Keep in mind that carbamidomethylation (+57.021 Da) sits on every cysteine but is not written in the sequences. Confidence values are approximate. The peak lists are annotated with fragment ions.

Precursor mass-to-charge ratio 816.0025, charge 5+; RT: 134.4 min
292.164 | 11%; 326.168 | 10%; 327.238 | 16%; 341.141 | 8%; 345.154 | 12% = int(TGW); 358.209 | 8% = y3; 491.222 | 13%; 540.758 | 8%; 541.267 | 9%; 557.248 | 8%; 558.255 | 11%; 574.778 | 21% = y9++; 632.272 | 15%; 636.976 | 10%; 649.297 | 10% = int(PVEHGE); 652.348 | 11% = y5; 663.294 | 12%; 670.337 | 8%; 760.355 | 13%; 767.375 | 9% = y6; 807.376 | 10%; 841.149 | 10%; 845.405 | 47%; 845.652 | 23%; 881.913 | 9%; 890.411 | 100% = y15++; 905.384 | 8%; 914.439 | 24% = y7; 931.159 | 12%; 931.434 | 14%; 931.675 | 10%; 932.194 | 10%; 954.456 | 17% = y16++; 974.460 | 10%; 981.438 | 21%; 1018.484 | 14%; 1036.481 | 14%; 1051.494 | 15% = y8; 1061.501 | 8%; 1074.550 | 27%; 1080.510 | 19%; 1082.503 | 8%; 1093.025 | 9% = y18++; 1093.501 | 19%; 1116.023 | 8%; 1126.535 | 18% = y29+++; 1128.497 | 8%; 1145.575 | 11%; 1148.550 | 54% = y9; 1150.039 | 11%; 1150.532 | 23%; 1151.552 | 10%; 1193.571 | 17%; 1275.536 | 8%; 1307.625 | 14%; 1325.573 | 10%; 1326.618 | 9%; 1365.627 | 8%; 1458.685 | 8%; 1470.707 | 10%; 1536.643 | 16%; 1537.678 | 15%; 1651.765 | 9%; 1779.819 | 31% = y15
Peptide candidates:
1) IAAVTGWPVEHGEGFQVLNYKPGGEYQPHFDFFNPK, probability 0.90
Formula: C193H267N47O52
Calculated mass: 4074.9693 Da
Error: +1.7 ppm
Backbone bonds with an ion: 10 of 35
From protein: Prolyl 4-hydroxylase (Rmet_3098, Q1LIQ6)
Residues: 167-202
Precursor neutral mass: 4074.976 Da

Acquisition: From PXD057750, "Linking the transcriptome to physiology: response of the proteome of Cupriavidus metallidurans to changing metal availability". The analysed material came from Cupriavidus metallidurans CH34. Experimental condition: medium: Tris-buffered mineral salt medium with sodium gluconate. Protease: trypsin. Acquired on Orbitrap Exploris 480 with HCD.